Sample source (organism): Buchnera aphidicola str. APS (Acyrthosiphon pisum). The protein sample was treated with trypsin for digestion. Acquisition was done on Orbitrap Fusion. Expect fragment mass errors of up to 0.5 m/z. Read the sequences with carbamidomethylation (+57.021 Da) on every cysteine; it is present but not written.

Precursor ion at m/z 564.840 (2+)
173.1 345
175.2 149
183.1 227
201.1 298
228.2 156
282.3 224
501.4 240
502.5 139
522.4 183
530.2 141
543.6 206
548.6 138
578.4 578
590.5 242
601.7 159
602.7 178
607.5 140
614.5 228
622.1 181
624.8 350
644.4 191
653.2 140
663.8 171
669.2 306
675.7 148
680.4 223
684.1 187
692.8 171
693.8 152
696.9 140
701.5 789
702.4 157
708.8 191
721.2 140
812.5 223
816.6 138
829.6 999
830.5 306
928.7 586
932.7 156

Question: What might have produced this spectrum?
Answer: {"VTVQSLNIVR": "confident, 99%"}

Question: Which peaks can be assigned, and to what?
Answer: 173.1 a2; 175.2 y1; 183.1 b2-H2O; 201.1 b2; 282.3 b3-H2O; 501.4 y4; 614.5 y5; 701.5 y6; 702.4 y6 M+1; 829.6 y7; 830.5 y7 M+1; 928.7 y8

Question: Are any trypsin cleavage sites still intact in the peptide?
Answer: Missed cleavages: none.

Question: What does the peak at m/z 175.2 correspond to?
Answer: That peak, m/z 175.2, is y1: the last residue (R), charge 1+.

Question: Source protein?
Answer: Large ribosomal subunit protein uL3 (rplC, P57591), residues 170 to 179.

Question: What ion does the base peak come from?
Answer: The signal at m/z 829.6 corresponds to y7, namely the last 7 residues (QSLNIVR), charge 1+.